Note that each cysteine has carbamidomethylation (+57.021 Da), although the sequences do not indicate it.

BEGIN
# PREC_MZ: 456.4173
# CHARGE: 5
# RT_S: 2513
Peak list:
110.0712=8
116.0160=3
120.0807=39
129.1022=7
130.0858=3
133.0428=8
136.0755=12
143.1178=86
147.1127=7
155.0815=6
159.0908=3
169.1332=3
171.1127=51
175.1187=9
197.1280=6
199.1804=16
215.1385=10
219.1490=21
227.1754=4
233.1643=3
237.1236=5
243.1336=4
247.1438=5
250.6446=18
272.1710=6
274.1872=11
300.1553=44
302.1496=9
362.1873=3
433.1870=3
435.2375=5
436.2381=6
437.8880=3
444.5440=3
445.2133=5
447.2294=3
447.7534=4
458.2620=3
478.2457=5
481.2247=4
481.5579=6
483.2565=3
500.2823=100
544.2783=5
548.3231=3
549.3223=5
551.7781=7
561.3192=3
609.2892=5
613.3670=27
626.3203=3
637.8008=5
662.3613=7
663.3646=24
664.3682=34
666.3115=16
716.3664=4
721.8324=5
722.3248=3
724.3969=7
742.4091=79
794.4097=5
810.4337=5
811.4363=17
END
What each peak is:
immonium H	110.0712
immonium F	120.0807
immonium C(cam)	133.0428
y1+	175.1187
a2+	199.1804
b2+	227.1754
y13+++	444.5440
y5+	447.2294
y9++	478.2457
y10++	551.7781
y11++	609.2892
y12++	637.8008
y13++	666.3115
y14-NH3++	721.8324
y20+++	722.3248
Suggested sequence: IIPGFMCQGGDFTRHNGTGGR (strong)
PTMs: only the fixed ones; Chemical formula: C96H148N32O29S2; Monoisotopic mass: 2277.0531 Da; Error: -1.3 ppm; Share of listed intensity explained: 16%; Cleavages seen: 9 of 20; Taxon: Mus musculus; Residues the ladder does not order: P3-Q8, T13-N16, G17-G20

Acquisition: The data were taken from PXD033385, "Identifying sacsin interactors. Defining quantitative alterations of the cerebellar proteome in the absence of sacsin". Organisms in this study: Homo sapiens and Mus musculus. The sample: strain: C57BL/6; material: cerebellum; genotype: wild type; extract: whole tissue lysate (8 M urea); method: Orbitrap Exploris 480. The sample was digested using trypsin. For these spectra the fragmentation method was HCD.